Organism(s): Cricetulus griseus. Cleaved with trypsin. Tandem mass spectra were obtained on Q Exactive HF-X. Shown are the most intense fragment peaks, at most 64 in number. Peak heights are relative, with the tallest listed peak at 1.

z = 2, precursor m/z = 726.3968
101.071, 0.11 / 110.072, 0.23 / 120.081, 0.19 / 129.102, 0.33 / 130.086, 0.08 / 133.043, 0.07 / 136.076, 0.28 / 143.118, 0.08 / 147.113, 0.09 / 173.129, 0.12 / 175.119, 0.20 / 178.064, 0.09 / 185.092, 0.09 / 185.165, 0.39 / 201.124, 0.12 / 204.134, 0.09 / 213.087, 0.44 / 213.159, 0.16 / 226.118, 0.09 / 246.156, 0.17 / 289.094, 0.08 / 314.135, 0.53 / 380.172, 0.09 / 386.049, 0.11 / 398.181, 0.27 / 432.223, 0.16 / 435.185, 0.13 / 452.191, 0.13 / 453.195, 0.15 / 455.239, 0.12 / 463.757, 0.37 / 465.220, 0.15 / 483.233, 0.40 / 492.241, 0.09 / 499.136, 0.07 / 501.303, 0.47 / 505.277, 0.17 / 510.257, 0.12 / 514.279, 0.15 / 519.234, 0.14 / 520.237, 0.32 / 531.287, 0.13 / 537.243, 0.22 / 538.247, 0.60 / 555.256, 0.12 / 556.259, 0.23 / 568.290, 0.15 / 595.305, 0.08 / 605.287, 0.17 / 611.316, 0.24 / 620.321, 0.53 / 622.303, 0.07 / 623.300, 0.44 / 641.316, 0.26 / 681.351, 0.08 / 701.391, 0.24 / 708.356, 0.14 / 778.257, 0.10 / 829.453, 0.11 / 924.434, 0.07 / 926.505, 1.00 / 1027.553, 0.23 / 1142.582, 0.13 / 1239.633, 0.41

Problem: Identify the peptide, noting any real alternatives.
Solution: VLPDTPQGLVGEAR
Reliability: confident

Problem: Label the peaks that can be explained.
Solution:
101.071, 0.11 [imm. Q] / 110.072, 0.23 [?] / 120.081, 0.19 [?] / 129.102, 0.33 [?] / 130.086, 0.08 [?] / 133.043, 0.07 [?] / 136.076, 0.28 [?] / 143.118, 0.08 [?] / 147.113, 0.09 [?] / 173.129, 0.12 [?] / 175.119, 0.20 [y1+] / 178.064, 0.09 [?] / 185.092, 0.09 [?] / 185.165, 0.39 [a2+] / 201.124, 0.12 [?] / 204.134, 0.09 [?] / 213.087, 0.44 [?] / 213.159, 0.16 [b2+] / 226.118, 0.09 [?] / 246.156, 0.17 [y2+] / 289.094, 0.08 [?] / 314.135, 0.53 [internal PDT] / 380.172, 0.09 [?] / 386.049, 0.11 [?] / 398.181, 0.27 [?] / 432.223, 0.16 [y4+] / 435.185, 0.13 [?] / 452.191, 0.13 [?] / 453.195, 0.15 [?] / 455.239, 0.12 [y9-NH3++] / 463.757, 0.37 [y9++] / 465.220, 0.15 [?] / 483.233, 0.40 [?] / 492.241, 0.09 [?] / 499.136, 0.07 [?] / 501.303, 0.47 [?] / 505.277, 0.17 [y10-H2O++] / 510.257, 0.12 [?] / 514.279, 0.15 [y10++] / 519.234, 0.14 [?] / 520.237, 0.32 [?] / 531.287, 0.13 [y5+] / 537.243, 0.22 [?] / 538.247, 0.60 [?] / 555.256, 0.12 [?] / 556.259, 0.23 [?] / 568.290, 0.15 [?] / 595.305, 0.08 [?] / 605.287, 0.17 [?] / 611.316, 0.24 [y12-H2O++] / 620.321, 0.53 [y12++] / 622.303, 0.07 [?] / 623.300, 0.44 [?] / 641.316, 0.26 [?] / 681.351, 0.08 [?] / 701.391, 0.24 [y7+] / 708.356, 0.14 [?] / 778.257, 0.10 [?] / 829.453, 0.11 [y8+] / 924.434, 0.07 [?] / 926.505, 1.00 [y9+] / 1027.553, 0.23 [y10+] / 1142.582, 0.13 [y11+] / 1239.633, 0.41 [y12+]

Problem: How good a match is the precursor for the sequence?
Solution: The calculated m/z is 726.3963, so the error is +0.7 ppm.

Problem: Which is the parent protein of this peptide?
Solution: Endoglin (Eng, A0A8C2MBV1), residues 301 to 314.

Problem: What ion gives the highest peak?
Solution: Ion y9+ is the peak at m/z 926.505: the last 9 residues (PQGLVGEAR), charge 1+.